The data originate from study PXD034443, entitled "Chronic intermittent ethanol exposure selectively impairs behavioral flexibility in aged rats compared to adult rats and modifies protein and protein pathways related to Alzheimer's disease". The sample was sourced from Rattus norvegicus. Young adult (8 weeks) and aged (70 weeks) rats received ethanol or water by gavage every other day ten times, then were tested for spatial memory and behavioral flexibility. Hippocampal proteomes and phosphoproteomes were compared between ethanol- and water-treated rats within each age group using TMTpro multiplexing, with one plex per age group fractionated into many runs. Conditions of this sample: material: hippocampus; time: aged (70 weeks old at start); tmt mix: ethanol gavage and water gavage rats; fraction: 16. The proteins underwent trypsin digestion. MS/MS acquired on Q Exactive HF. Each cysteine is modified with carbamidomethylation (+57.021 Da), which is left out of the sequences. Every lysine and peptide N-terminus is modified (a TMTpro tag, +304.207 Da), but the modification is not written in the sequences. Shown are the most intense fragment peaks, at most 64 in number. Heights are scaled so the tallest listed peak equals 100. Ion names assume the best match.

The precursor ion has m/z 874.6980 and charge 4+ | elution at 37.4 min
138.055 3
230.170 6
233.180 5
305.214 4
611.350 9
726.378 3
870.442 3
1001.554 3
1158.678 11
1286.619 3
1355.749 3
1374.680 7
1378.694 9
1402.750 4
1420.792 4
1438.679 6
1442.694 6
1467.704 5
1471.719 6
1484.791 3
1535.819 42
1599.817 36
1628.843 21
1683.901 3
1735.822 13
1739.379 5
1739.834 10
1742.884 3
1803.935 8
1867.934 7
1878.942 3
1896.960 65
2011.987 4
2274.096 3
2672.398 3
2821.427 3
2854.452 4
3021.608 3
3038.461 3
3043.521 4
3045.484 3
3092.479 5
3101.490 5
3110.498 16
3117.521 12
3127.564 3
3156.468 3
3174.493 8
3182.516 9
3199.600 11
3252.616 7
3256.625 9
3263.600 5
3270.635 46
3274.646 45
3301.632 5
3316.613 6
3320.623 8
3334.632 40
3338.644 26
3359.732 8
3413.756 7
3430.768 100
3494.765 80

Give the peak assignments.
611.350  y2+ +CK
726.378  y3+ +D
1158.678  y4+ +K
1402.750  y6+ +ED
1628.843  y8+ +PE
1742.884  y9+ +N
1896.960  y11+ +PG
2011.987  y12+ +D
2672.398  y15+ +VKE
1355.749  b6+
1484.791  b7+ +E
1599.817  b8+ +D
1867.934  b11+ +PGN
1878.942  y11-H2O+
1420.792  b7-CH4SO+
1535.819  b8-CH4SO+
1803.935  b11-CH4SO+
2274.096  b15-CH4SO+
2821.427  b17-CH4SO+
870.442  parent-NH3++++
305.214  cleaved tag

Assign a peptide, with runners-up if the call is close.
1. M(ox)NEEVKEDPGNPEEDKDCK 0.99

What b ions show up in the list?
b6, b7, b8 and b11.

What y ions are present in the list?
y2, y3, y4, y6, y8, y9, y11, y12 and y15.

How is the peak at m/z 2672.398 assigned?
m/z 2672.398 is due to y15+, that is, the last 15 residues (VKEDPGNPEEDKDCK), charge 1+.

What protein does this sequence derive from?
Ankyrin 2 (Ank2, F1M5N3), residues 2682 to 2700; it is shared, with other genes numbering 1.